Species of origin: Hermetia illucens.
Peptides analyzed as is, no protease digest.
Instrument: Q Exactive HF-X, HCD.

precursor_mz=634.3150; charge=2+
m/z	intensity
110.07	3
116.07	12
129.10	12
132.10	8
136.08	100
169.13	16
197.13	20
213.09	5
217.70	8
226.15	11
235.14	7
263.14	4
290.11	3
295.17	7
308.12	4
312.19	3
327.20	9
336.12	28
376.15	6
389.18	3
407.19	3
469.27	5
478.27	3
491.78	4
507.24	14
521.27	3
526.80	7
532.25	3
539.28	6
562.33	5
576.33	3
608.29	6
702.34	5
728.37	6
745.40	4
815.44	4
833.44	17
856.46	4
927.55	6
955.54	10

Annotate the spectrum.
m/z 132.10: y1
m/z 295.17: y2
m/z 507.24: y4
m/z 608.29: y5
m/z 833.44: y7
m/z 336.12: b3
m/z 815.44: y7-H2O
m/z 539.28: y9-H2O^2+
m/z 308.12: a3
m/z 169.13: int VP-CO
m/z 197.13: int VP
m/z 213.09: int PD
m/z 226.15: int PK
m/z 235.14: int YV-CO
m/z 263.14: int YV
m/z 327.20: int PKT
m/z 376.15: int PDY
m/z 702.34: int PKTPDY
m/z 136.08: imm. Y

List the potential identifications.
  GDYVPKTPDYI | secure

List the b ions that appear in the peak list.
b3.